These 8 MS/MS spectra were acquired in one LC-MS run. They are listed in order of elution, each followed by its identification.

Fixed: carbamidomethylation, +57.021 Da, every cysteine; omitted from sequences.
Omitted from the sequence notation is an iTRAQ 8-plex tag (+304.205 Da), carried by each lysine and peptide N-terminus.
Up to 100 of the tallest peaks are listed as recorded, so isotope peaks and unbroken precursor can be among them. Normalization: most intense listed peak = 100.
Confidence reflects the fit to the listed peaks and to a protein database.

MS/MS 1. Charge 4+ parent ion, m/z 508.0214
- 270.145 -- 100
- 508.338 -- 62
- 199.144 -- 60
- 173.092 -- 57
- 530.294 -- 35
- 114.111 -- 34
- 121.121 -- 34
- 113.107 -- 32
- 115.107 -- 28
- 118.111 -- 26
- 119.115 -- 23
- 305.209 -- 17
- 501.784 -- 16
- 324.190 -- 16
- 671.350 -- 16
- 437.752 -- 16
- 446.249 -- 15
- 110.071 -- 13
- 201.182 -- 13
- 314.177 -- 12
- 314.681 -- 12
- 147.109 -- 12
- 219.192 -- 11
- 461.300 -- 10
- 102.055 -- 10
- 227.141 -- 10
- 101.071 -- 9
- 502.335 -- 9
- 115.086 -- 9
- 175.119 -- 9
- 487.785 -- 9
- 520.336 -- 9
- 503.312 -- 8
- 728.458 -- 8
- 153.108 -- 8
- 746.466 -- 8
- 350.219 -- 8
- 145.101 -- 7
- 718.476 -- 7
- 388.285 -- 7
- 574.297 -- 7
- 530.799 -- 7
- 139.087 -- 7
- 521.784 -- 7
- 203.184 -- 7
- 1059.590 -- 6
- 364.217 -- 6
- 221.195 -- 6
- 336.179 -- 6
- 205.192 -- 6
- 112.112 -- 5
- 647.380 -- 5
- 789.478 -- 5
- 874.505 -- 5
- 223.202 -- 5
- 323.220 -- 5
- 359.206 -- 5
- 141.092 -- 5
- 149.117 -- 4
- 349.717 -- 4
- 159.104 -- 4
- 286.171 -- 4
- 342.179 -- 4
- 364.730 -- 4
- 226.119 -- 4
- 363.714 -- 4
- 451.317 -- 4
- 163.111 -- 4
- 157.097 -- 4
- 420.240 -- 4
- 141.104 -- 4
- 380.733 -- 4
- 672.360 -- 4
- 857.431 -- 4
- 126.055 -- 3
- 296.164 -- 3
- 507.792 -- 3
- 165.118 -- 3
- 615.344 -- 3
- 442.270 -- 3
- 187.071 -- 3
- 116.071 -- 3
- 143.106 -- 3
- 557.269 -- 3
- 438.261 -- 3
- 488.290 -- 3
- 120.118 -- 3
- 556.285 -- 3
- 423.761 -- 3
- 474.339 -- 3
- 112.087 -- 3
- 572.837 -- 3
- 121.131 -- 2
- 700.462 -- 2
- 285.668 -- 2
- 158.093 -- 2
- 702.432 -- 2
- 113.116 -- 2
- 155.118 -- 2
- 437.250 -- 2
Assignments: y1 at 175.119, y3 at 359.206, y5 at 574.297, y6 at 671.350, y6++ at 336.179, b3 at 647.380, b3++ at 324.190, b4++ at 380.733, b5 at 874.505, b5++ at 437.752, b6++ at 501.784, b7 at 1059.590, b7++ at 530.294, b9++ at 615.344, y1-NH3 at 158.093, y3-NH3 at 342.179, y5-H2O at 556.285, y5-NH3 at 557.269, b7-NH3++ at 521.784, Q immonium at 101.071, E immonium at 102.055, R-NH3 immonium at 112.087, reporter at 113.107, reporter at 113.116, reporter at 114.111, reporter at 115.107, reporter at 118.111, reporter at 119.115, reporter at 120.118, reporter at 121.121, b7++ isotope at 530.799
Hits:
* RADLNQGIGEPQSPSR (almost certain)

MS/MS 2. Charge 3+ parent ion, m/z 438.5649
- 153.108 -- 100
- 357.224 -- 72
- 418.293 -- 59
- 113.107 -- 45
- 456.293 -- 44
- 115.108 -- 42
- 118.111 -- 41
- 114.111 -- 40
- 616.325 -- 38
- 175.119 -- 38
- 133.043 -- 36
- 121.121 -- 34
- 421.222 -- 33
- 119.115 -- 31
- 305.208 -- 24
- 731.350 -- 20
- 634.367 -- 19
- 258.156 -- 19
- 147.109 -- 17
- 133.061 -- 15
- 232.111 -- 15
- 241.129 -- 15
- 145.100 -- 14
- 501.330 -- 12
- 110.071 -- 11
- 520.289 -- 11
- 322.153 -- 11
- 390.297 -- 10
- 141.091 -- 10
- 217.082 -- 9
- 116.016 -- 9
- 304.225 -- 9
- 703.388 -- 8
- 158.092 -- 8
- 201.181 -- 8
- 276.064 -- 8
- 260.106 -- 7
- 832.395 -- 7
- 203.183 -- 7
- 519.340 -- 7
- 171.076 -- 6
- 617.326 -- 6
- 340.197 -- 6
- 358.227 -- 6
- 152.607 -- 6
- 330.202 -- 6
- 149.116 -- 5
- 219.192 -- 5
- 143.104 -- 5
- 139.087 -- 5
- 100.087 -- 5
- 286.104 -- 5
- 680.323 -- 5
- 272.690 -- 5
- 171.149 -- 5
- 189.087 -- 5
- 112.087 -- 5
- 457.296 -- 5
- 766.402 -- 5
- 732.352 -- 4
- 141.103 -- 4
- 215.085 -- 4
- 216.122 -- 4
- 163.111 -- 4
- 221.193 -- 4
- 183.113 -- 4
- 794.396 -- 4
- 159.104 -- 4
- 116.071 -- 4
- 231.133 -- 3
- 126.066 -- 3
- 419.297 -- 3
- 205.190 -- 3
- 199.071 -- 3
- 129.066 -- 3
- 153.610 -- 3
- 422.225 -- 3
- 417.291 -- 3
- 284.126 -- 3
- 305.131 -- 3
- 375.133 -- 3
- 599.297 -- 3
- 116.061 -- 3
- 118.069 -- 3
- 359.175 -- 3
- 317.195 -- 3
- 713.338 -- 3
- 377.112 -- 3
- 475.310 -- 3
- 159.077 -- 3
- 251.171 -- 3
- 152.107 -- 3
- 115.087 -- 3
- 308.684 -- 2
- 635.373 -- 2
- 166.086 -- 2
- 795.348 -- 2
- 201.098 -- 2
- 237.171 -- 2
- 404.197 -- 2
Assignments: y1 at 175.119, y2 at 322.153, y3 at 421.222, y4 at 520.289, y5 at 680.323, y6 at 795.348, b1 at 418.293, b2 at 519.340, b3 at 634.367, b4 at 794.396, y1-NH3 at 158.092, y2-CH4SO at 258.156, y2-NH3 at 305.131, y3-CH4SO at 357.224, y3-NH3 at 404.197, y4-CH4SO at 456.293, y5-CH4SO at 616.325, y6-CH4SO at 731.350, y7-CH4SO at 832.395, b2-H2O at 501.330, a1 at 390.297, a4 at 766.402, int(CVV) at 359.175, int(DCV) at 375.133, int(TDC) at 377.112, R-NH3 immonium at 112.087, C(cam) immonium at 133.043, reporter at 113.107, reporter at 114.111, reporter at 115.108, reporter at 118.111, reporter at 119.115, reporter at 121.121, y3-CH4SO isotope at 358.227, b1 isotope at 419.297, y3 isotope at 422.225, y4-CH4SO isotope at 457.296, y5-CH4SO isotope at 617.326, b3 isotope at 635.373, y6-CH4SO isotope at 732.352
Hits:
* LTDCVVM(ox)R (almost certain)

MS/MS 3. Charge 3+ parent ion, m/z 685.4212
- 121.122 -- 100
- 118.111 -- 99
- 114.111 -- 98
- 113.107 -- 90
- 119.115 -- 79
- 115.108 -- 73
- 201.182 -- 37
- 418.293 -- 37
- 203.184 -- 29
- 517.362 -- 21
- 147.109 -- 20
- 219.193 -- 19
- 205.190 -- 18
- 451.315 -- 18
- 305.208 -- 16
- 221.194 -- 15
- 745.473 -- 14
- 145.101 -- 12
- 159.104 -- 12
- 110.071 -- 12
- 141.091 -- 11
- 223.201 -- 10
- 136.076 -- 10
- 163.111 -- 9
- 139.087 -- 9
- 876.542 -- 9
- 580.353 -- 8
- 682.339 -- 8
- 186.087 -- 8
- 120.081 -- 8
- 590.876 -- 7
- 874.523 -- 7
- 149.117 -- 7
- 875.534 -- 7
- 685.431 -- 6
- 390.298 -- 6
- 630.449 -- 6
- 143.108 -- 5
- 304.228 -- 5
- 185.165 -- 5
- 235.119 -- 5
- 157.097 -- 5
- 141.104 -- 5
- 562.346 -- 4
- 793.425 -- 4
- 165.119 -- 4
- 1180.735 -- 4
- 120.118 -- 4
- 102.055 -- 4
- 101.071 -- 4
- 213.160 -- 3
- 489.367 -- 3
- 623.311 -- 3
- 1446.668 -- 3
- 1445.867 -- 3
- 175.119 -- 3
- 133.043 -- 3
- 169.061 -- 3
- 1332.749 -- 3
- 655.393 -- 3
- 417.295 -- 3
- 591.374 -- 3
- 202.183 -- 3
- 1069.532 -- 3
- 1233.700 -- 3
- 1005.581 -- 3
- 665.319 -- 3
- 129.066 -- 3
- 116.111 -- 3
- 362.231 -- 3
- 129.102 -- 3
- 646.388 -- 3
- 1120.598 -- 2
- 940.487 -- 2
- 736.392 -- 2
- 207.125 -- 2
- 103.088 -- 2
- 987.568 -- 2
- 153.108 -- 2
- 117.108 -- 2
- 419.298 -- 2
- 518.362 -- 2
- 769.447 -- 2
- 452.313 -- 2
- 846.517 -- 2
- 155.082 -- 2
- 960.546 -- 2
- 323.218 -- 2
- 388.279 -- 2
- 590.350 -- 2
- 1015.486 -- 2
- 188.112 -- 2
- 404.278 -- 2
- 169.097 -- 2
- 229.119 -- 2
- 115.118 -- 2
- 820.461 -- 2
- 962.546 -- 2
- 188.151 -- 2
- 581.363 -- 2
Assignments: y1 at 451.315, y2 at 580.353, y5 at 1180.735, y5++ at 590.876, y6++ at 655.393, y8++ at 769.447, b1 at 418.293, b2 at 517.362, b3 at 630.449, b4 at 745.473, b5 at 874.523, y2-H2O at 562.346, y6-H2O++ at 646.388, a1 at 390.298, a2 at 489.367, a5 at 846.517, E immonium at 102.055, tag ion at 305.208, reporter at 113.107, reporter at 114.111, reporter at 115.108, reporter at 115.118, reporter at 116.111, reporter at 117.108, reporter at 118.111, reporter at 119.115, reporter at 120.118, reporter at 121.122, b1 isotope at 419.298, b2 isotope at 518.362, y5++ isotope at 591.374, b5 isotope at 875.534
Hits:
* LVIDEPAKEK (almost certain)

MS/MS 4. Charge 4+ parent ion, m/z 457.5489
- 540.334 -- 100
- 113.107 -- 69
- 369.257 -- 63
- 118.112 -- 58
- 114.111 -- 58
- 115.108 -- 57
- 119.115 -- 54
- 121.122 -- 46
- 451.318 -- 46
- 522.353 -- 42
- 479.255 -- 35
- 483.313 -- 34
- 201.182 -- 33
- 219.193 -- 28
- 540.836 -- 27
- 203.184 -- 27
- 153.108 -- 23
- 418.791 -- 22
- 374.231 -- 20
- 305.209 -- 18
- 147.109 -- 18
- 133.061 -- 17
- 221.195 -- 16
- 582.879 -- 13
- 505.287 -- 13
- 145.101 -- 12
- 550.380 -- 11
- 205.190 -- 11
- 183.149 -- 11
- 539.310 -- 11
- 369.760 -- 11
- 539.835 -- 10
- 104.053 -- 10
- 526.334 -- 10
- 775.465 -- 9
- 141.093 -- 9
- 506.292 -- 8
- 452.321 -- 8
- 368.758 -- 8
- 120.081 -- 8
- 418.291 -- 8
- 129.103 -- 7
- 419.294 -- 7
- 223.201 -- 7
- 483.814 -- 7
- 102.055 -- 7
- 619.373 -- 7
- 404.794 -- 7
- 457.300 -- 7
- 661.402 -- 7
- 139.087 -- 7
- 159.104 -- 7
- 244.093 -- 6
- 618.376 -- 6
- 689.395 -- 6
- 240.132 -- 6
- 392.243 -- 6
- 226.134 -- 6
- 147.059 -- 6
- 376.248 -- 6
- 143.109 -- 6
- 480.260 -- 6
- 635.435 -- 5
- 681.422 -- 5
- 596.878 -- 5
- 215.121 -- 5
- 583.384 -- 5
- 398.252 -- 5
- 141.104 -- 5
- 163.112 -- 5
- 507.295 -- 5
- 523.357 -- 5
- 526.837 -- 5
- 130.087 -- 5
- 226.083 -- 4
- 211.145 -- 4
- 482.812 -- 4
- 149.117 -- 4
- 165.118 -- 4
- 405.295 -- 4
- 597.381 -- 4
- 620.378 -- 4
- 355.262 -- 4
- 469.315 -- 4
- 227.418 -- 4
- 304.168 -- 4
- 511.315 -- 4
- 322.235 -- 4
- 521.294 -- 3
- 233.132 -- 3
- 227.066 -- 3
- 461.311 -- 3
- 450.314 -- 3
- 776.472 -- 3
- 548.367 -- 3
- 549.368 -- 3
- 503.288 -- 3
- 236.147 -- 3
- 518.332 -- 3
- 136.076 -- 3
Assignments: y1 at 451.318, y2 at 522.353, y3 at 635.435, b1++ at 369.257, b2++ at 418.791, b3++ at 483.313, b4++ at 540.334, b5++ at 596.878, E immonium at 102.055, tag ion at 305.209, reporter at 113.107, reporter at 114.111, reporter at 115.108, reporter at 118.112, reporter at 119.115, reporter at 121.122, b1++ isotope at 369.760, b2++ isotope at 419.294, y1 isotope at 452.321, b3++ isotope at 483.814, y2 isotope at 523.357, b4++ isotope at 540.836, b5++ isotope at 597.381
Hits:
* KVENLIAK (almost certain)

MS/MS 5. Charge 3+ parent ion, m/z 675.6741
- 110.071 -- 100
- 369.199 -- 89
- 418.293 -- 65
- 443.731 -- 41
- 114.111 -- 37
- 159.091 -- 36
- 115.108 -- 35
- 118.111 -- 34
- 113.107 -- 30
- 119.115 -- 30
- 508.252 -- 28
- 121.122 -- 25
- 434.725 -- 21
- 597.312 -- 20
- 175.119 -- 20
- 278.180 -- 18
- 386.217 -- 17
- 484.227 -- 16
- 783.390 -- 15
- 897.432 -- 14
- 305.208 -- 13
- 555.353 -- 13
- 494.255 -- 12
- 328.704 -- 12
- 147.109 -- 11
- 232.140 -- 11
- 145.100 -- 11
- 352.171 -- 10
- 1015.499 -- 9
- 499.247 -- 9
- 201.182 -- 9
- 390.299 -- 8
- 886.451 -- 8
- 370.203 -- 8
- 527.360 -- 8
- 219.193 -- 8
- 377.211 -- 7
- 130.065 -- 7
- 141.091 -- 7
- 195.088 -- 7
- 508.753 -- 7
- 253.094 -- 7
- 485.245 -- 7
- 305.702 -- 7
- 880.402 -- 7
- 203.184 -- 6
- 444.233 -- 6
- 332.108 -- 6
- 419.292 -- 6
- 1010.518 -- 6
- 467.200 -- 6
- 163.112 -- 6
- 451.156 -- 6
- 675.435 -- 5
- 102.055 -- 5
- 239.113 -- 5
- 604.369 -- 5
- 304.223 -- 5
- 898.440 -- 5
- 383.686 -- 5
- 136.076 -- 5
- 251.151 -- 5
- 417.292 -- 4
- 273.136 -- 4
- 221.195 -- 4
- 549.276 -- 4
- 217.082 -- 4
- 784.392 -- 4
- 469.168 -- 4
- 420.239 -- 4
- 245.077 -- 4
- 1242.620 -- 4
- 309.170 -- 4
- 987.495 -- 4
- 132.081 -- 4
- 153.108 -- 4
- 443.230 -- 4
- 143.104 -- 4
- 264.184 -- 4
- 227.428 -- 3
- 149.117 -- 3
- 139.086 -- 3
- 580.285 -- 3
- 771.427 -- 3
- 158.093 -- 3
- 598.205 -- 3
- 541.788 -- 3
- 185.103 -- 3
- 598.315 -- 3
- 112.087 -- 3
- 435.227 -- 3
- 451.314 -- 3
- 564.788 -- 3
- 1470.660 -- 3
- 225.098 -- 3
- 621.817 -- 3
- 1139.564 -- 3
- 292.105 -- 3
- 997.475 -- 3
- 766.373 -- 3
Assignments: y1 at 175.119, y2 at 232.140, y3 at 369.199, y3++ at 185.103, y4 at 484.227, y5 at 597.312, y6 at 783.390, y7 at 897.432, y8 at 1010.518, y9 at 1139.564, y12 at 1470.660, b1 at 418.293, b2 at 555.353, b2++ at 278.180, b3++ at 328.704, b4 at 771.427, b4++ at 386.217, b5 at 886.451, b5++ at 443.731, b6 at 1015.499, b6++ at 508.252, b7++ at 564.788, b8 at 1242.620, b8++ at 621.817, y1-NH3 at 158.093, y3-NH3 at 352.171, y4-NH3 at 467.200, y5-NH3 at 580.285, y6-NH3 at 766.373, y6-NH3++ at 383.686, y7-NH3 at 880.402, b4-H2O++ at 377.211, b5-H2O++ at 434.725, b6-H2O at 997.475, b6-H2O++ at 499.247, a1 at 390.299, a2 at 527.360, int(HG) at 195.088, int(TD) at 217.082, int(DH-CO) at 225.098, int(HT) at 239.113, int(DE) at 245.077, int(DH) at 253.094, int(TDD) at 332.108, int(HTDD) at 469.168, E immonium at 102.055, H immonium at 110.071, R-NH3 immonium at 112.087, W immonium at 159.091, reporter at 113.107, reporter at 114.111, reporter at 115.108, reporter at 118.111, reporter at 119.115, reporter at 121.122, y3 isotope at 370.203, b1 isotope at 419.292, b5-H2O++ isotope at 435.227, b5++ isotope at 444.233, b6++ isotope at 508.753, y5 isotope at 598.315, y6 isotope at 784.392, y7 isotope at 898.440
Hits:
* LHTDDELNWLDHGR (almost certain)

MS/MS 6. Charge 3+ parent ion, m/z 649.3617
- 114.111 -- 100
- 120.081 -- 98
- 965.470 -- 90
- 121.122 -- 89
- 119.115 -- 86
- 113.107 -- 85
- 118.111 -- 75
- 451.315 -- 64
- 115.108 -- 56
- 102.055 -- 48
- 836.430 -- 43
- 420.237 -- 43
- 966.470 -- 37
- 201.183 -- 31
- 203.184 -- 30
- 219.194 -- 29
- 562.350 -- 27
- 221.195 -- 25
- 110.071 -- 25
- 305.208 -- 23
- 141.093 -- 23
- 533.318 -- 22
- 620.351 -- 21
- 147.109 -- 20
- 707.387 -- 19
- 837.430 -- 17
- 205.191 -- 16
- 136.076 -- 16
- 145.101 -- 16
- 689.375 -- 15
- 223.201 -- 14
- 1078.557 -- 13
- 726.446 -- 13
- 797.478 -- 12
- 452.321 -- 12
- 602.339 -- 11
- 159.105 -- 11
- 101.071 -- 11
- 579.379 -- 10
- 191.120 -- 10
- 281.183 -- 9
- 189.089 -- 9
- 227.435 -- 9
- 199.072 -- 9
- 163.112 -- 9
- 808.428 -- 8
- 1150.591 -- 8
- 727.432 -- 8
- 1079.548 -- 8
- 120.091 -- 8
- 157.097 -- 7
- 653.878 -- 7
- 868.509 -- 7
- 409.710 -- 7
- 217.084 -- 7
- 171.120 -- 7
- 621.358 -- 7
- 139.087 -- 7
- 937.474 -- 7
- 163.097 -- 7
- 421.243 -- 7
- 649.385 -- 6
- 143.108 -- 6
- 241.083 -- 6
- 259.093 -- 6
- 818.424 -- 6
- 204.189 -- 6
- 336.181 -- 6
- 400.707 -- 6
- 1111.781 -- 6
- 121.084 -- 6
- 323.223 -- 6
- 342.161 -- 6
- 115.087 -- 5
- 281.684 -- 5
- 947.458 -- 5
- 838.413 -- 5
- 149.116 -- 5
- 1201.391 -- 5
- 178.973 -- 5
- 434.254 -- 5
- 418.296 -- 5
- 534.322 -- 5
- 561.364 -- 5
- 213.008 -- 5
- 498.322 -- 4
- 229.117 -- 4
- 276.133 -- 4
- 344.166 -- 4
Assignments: y1 at 451.315, y2 at 579.379, y3 at 726.446, y4 at 797.478, y5 at 868.509, b1 at 420.237, b2 at 533.318, b3 at 620.351, b4 at 707.387, b5 at 836.430, b6 at 965.470, b7 at 1078.557, y2-H2O at 561.364, y2-NH3 at 562.350, b3-H2O at 602.339, b4-H2O at 689.375, b5-H2O at 818.424, b6-H2O at 947.458, a5 at 808.428, a6 at 937.474, int(EE) at 259.093, int(FQ) at 276.133, Q immonium at 101.071, E immonium at 102.055, reporter at 113.107, reporter at 114.111, reporter at 115.108, reporter at 118.111, reporter at 119.115, reporter at 121.122, b1 isotope at 421.243, y1 isotope at 452.321, b2 isotope at 534.322, b3 isotope at 621.358, b5 isotope at 837.430, b6 isotope at 966.470
Hits:
* DLSSEELAAFQK (almost certain)

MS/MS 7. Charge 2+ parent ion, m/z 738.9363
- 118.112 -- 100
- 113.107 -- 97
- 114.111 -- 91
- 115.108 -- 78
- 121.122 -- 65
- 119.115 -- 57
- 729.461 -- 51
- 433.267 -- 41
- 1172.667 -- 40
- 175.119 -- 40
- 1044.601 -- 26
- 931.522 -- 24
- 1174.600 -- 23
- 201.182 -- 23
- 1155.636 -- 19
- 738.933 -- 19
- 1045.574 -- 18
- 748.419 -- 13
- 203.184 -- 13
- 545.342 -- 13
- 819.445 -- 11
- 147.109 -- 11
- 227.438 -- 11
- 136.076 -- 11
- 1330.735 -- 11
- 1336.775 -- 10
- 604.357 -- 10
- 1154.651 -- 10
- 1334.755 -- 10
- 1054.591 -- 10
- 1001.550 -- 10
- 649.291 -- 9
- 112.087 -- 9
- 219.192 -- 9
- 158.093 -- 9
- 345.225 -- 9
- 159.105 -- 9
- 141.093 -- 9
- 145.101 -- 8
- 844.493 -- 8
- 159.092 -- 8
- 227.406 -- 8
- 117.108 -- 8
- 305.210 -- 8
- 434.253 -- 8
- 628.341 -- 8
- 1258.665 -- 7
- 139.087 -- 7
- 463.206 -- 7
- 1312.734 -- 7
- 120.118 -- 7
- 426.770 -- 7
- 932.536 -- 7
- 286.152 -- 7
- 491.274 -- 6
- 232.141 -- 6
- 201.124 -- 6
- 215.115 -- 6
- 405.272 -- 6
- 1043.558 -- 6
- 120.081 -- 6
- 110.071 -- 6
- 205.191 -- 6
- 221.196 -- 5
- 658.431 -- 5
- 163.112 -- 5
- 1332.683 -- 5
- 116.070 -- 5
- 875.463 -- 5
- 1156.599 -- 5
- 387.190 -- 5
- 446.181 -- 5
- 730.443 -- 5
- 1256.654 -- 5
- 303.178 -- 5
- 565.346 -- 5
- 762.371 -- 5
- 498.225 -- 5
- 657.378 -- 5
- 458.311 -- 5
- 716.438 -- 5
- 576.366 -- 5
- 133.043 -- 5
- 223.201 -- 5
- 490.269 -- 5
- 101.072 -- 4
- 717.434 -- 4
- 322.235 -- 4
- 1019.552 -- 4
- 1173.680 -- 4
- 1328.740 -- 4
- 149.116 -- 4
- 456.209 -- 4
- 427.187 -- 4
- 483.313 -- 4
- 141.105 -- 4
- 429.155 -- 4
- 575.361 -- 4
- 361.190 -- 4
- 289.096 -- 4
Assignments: y1 at 175.119, y2 at 232.141, y3 at 345.225, y4 at 458.311, y5 at 545.342, y6 at 658.431, y7 at 729.461, y8 at 844.493, y9 at 931.522, y10 at 1044.601, b1 at 433.267, b4 at 748.419, b5 at 819.445, b7 at 1019.552, y1-NH3 at 158.093, y2-NH3 at 215.115, b7-H2O at 1001.550, a1 at 405.272, int(LSDA) at 387.190, Q immonium at 101.072, R-NH3 immonium at 112.087, reporter at 113.107, reporter at 114.111, reporter at 115.108, reporter at 117.108, reporter at 118.112, reporter at 119.115, reporter at 120.118, reporter at 121.122
Hits:
* QLSDAISIIGR (almost certain)
Likely interfering peptide: EGLLLWCQR (2+, m/z 739.91): y2 at 303.178, y3 at 463.206, b2 at 491.274, y4 at 649.291, y5 at 762.371, y6 at 875.463

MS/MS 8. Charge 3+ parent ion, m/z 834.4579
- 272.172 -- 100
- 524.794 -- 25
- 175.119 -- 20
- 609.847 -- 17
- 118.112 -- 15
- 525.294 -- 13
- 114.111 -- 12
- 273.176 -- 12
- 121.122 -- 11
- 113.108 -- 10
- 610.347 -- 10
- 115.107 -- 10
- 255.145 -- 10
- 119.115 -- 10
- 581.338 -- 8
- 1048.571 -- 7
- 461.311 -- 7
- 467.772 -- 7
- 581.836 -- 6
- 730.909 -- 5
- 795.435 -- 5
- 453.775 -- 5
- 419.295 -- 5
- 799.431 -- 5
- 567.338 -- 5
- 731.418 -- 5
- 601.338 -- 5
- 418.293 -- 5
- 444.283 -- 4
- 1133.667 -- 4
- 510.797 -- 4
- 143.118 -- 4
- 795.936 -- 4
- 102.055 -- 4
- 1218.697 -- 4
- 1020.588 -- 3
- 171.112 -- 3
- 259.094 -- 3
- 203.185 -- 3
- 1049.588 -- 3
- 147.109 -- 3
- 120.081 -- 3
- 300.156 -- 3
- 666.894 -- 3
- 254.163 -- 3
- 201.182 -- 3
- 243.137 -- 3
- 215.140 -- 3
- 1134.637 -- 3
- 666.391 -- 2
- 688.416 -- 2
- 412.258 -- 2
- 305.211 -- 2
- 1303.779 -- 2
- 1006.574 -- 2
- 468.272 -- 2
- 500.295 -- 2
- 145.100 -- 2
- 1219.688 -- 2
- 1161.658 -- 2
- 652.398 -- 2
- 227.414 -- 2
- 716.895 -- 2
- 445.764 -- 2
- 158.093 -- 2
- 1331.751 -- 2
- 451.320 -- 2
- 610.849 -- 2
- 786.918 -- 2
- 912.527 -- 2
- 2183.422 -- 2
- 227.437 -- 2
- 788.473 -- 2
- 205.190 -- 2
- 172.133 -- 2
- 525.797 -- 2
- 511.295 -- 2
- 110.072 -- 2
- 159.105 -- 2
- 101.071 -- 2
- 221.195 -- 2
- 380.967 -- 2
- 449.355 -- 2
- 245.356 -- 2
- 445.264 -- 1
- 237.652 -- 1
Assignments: y1 at 175.119, y2 at 272.172, y7 at 799.431, y8 at 912.527, b1 at 461.311, b5++ at 467.772, b6 at 1048.571, b6++ at 524.794, b7 at 1161.658, b7++ at 581.338, b8 at 1218.697, b8++ at 609.847, b9 at 1331.751, b9++ at 666.391, b10++ at 730.909, b11++ at 795.435, y1-NH3 at 158.093, y2-H2O at 254.163, y2-NH3 at 255.145, b3-NH3 at 688.416, b4-H2O at 788.473, b8-NH3++ at 601.338, b11-NH3++ at 786.918, b16-NH3++ at 1049.588, a6 at 1020.588, a7 at 1133.667, a9 at 1303.779, int(LG-CO) at 143.118, int(LG) at 171.112, int(EE) at 259.094, int(GLE) at 300.156, Q immonium at 101.071, E immonium at 102.055, tag ion at 305.211, reporter at 113.108, reporter at 114.111, reporter at 115.107, reporter at 118.112, reporter at 119.115, reporter at 121.122, y2 isotope at 273.176, b5++ isotope at 468.272, b6++ isotope at 525.294, b6++ 2nd isotope at 525.797, b7++ isotope at 581.836, b8++ isotope at 610.347, b8++ 2nd isotope at 610.849, b9++ isotope at 666.894, b11++ isotope at 795.936
Hits:
* RPFTQNLGLEELGIELDPR (almost certain)

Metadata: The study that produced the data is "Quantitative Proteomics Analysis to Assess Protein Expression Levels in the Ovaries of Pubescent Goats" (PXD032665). Sample: Capra hircus. Conditions of this sample: strain: Anhui white goat; material: ovary; itraq mix: prepubertal and pubertal ovaries. For digestion, trypsin was used. Instrument used: Q Exactive HF.